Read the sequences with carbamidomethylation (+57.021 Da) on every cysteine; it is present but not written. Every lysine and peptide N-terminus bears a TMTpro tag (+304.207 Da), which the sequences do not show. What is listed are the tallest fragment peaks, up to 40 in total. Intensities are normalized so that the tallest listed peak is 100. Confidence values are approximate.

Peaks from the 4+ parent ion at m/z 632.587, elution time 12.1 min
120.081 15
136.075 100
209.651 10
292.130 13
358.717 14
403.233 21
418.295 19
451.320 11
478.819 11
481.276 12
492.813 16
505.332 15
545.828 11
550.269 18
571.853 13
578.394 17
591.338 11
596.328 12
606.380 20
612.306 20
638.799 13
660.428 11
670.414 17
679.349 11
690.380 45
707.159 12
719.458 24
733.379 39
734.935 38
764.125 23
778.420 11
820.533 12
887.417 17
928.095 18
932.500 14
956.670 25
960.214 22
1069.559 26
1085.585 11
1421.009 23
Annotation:
- immonium Y, 136.075
- YQ internal, 292.130
- y3, 403.233
- b1, 418.295
- b2, 505.332
- a3, 578.394
- b3, 606.380
- y11-H2O(2+), 612.306
- y6, 690.380
- b4, 719.458
- y13-NH3(2+), 733.379
- y8, 932.500
- y9, 1069.559
First choice: ISTLYYQLGDHELSLSEVR (90%)
Elemental formula: C107[13C]7H180N26[15N]2O36
Theoretical neutral mass: 2526.3291 Da
Cleavages seen: 8 of 18
Species: Homo sapiens
Order taken from the database: Y5-D10, E12-L13, S14-S16, E17-R19

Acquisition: Sample species: Homo sapiens. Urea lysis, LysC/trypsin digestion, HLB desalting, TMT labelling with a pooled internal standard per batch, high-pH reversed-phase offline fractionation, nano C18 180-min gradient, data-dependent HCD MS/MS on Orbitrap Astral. Recorded for this sample: run type: fraction series; material: spinal cord tissue; extract: high-pH reversed-phase peptide fraction; fraction: 87. Digested with trypsin. Which instrument and fragmentation? Orbitrap Astral and HCD.